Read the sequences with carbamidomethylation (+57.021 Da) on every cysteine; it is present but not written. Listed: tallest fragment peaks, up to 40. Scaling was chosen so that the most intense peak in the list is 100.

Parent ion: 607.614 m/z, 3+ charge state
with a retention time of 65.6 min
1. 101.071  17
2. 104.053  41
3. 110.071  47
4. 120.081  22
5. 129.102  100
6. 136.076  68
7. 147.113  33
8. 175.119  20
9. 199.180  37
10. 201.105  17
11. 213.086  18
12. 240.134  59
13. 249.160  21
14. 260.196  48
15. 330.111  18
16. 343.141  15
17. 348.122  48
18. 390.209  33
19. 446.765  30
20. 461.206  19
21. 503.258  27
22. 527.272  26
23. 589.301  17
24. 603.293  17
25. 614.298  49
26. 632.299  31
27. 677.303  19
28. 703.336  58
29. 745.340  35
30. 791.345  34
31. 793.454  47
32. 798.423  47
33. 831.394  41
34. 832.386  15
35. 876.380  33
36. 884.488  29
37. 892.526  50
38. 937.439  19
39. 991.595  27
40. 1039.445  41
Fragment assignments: 101.071 -> imm. Q, 104.053 -> imm. M, 110.071 -> imm. H, 136.076 -> imm. Y, 175.119 -> y1, 240.134 -> b2, 343.141 -> internal PMN, 390.209 -> y4, 527.272 -> y5, 614.298 -> y6, 677.303 -> y12^2+, 745.340 -> y7, 791.345 -> y14^2+, 876.380 -> y8, 1039.445 -> y9
Possible sequences:
1. (-17.03)-QKPMNSIYMMSHSGAR	confident
Mods: cyclisation to pyroglutamate on the N-terminus; Explained intensity: 39%; Neutral mass: 1819.820 Da

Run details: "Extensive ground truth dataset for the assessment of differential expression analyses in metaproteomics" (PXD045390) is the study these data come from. Protease for the digest: trypsin. Instrument used: Orbitrap Exploris 480. Fragmentation used: HCD.